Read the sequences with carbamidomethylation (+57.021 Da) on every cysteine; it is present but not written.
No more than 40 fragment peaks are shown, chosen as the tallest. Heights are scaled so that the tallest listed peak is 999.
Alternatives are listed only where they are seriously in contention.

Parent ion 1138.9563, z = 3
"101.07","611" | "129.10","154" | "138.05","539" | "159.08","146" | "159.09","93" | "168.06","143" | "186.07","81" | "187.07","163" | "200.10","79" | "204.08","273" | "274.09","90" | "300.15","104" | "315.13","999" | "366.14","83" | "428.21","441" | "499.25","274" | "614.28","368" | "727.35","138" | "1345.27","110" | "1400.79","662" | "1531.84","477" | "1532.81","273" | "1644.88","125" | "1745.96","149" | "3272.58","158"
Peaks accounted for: 315.13 [b3], 1400.79 [y11], 101.07 [Imm-Q], 1531.84 [y12], 428.21 [b4], 614.28 [b6], 499.25 [b5], 187.07 [b2], 1745.96 [y14], 159.08 [a2], 727.35 [b7], 300.15 [int IAD], 200.10 [int AQ]
Sequence: DAQIADILSTAGTVVTITIMPTFIFEHIIKR, 0.90
Elemental formula: C156H256N38O45S | Monoisotopic mass: 3413.8632 Da | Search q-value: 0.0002 | Source protein: Syntenin-1 (Sdcbp, O08992) | Taxon: Mus musculus | Residues the ladder does not order: D1-A2, L8-I17, T18-I19, P21-R31

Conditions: The sample was obtained from Mus musculus. Sample conditions: strain: RAW264.7; material: small extracellular vesicles from maturing osteoclasts; treatment: RANKL 100 ng/mL and M-CSF 10 ng/mL; medium: alpha-MEM with 10% FBS; extract: 100,000 g pellet, tryptic digest. The peptides result from digestion with trypsin. Spectrometer: Q Exactive.